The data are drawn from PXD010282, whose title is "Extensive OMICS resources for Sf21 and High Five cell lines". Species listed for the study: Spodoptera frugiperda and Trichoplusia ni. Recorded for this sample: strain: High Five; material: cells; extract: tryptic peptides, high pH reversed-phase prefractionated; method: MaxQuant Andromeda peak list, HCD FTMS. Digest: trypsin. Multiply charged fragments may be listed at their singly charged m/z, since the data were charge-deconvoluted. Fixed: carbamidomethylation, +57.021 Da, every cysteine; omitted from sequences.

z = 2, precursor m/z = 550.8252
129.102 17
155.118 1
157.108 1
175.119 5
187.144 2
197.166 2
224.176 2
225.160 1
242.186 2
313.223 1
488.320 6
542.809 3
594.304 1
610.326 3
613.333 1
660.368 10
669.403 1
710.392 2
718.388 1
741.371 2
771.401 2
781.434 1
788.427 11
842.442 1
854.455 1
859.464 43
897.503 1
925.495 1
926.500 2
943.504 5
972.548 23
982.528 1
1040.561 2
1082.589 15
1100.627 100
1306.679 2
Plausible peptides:
1. KLAQGDSLLR	confident, 99%
PTMs: none
Calculated monoisotopic mass: 1099.6350 Da
Precursor mass error: +0.8 ppm
Precursor neutral mass: 1099.636 Da
Labelled peaks: 175.119 (y1), 488.320 (y4), 660.368 (y6), 788.427 (y7), 859.464 (y8), 972.548 (y9), 242.186 (b2), 313.223 (b3), 613.333 (b6), 157.108 (y1-18), 771.401 (y7-17), 842.442 (y8-17), 224.176 (b2-18), 225.160 (b2-17)